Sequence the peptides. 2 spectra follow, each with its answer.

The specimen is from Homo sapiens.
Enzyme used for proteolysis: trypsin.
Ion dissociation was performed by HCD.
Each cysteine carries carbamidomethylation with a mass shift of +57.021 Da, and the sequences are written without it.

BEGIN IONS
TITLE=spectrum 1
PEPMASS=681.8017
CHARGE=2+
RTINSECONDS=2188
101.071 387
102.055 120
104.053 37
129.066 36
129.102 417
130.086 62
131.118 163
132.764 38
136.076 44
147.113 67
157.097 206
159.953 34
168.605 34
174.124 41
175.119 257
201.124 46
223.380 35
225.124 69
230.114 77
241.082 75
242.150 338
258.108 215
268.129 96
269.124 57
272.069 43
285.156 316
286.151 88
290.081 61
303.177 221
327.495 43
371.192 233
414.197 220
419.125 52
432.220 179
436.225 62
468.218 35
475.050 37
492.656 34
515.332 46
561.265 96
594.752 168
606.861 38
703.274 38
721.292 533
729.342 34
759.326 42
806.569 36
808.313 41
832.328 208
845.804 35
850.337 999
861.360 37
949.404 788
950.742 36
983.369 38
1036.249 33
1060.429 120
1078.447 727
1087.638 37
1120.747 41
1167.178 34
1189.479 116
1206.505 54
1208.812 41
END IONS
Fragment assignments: 175.119: y1 +R, 303.177: y2 +Q, 432.220: y3 +E, 561.265: y4 +E, 721.292: y5 +C, 850.337: y6 +E, 949.404: y7 +V, 1078.447: y8 +E, 1206.505: y9 +Q, 157.097: b1 +[Carbamyl]-L, 285.156: b2 +Q, 414.197: b3 +E, 1060.429: b8, 286.151: y2-NH3, 832.328: y6-H2O, 1189.479: y9-NH3, 594.752: y9-H2O²⁺, 268.129: b2-NH3, 129.102: a1, 230.114: int(QE-CO), 258.108: int(QE), 272.069: int(EC-H2O), 290.081: int(EC), 419.125: int(ECE), 101.071: immonium Q, 102.055: immonium E
Rank 1: [Carbamyl]-LQEVECEEQR [very high]
Modifications: carbamylation on the N-terminus
Calculated mass: 1361.5881 Da
Precursor mass error: +0.5 ppm
Protein match: Sorting nexin-1 (SNX1, Q13596)
Organism: Homo sapiens

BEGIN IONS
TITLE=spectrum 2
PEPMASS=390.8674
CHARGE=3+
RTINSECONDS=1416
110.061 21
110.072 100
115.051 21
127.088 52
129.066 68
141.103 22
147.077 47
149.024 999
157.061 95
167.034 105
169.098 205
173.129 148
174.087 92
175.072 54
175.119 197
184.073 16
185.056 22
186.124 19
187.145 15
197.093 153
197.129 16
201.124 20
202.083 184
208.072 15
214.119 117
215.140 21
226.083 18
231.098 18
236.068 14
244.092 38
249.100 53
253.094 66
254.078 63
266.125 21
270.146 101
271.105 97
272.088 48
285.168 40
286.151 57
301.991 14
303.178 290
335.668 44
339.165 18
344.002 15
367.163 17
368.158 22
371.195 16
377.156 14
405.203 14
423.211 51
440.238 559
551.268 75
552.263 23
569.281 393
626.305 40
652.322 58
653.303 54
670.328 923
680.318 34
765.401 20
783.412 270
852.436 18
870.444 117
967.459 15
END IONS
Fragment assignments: 175.119: y1 +R, 303.178: y2 +Q, 440.238: y3 +H, 569.281: y4 +E, 670.328: y5 +T, 335.668: y5²⁺, 783.412: y6 +L, 870.444: y7 +S, 214.119: b2 +VN, 285.168: y2-H2O, 286.151: y2-NH3, 423.211: y3-NH3, 551.268: y4-H2O, 652.322: y5-H2O, 653.303: y5-NH3, 765.401: y6-H2O, 852.436: y7-H2O, 197.093: b2-NH3, 186.124: a2, 147.077: int(SS-CO), 157.061: int(SS-H2O), 173.129: int(SL-CO), 174.087: int(NS-CO), 175.072: int(SS), 184.073: int(NS-H2O), 187.145: int(LT-CO), 197.129: int(LT-H2O), 201.124: int(SL), 202.083: int(NS), 215.140: int(LT), 231.098: int(TE), 266.125: int(HQ), 368.158: int(TEH), 110.072: immonium H
Rank 1: VNSSLTEHQR [very high]
Modifications: none
Calculated mass: 1169.5789 Da
Precursor mass error: +1.3 ppm
Protein match: Zinc finger protein 454 (ZNF454, Q8N9F8)
Organism: Homo sapiens